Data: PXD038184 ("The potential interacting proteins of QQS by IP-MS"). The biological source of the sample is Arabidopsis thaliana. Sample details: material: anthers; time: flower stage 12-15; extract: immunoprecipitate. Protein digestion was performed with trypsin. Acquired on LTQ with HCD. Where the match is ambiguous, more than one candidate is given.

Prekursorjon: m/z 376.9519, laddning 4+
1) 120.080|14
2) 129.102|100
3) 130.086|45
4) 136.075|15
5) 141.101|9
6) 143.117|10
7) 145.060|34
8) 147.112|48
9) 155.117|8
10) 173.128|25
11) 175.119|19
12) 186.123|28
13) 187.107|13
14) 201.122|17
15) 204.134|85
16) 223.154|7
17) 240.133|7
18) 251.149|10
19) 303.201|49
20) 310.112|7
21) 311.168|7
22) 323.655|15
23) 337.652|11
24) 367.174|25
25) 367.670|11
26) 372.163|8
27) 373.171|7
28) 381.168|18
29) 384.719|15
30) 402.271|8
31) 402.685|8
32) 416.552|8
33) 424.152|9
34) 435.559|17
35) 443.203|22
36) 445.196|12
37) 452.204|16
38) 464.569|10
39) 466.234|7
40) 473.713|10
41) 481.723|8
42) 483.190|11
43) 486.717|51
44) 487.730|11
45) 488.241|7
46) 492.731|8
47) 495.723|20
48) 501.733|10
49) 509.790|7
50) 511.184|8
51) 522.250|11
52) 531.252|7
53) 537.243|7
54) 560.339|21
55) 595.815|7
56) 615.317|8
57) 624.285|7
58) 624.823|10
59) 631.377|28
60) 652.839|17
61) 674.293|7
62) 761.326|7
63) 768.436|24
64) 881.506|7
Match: LSGGD[Carbamidomethyl]HIHAGTVVGK
Confidence: 0.50
Lower-ranked matches: LSGGDH[Carbamidomethyl]IHAGTVVGK (prob. 0.25); [Carbamidomethyl]-LSGGDHIHAGTVVGK (prob. 0.10)
Protein match: Ribulose bisphosphate carboxylase large chain (rbcL, O03042)
Protein positions: 320-334
Marked peaks, taking the likeliest candidate:
129.10	y1-H2O+
130.09	y1-NH3+
145.06	internal SG
147.11	y1+
173.13	a2+
186.12	y2-H2O+
187.11	y2-NH3+
201.12	b2+
204.13	y2+
223.15	internal HI-CO
240.13	b3-H2O+
251.15	internal HI
303.20	y3+
310.11	internal D[Carbamidomethyl]H
384.72	y8++
402.27	y4+
416.55	y12+++
435.56	y13+++
464.57	y14+++
492.73	b10-H2O++
501.73	b10++
509.79	y10++
560.34	y6+
595.82	y11++
615.32	y12-H2O++
631.38	y7+
652.84	y13++
768.44	y8+
881.51	y9+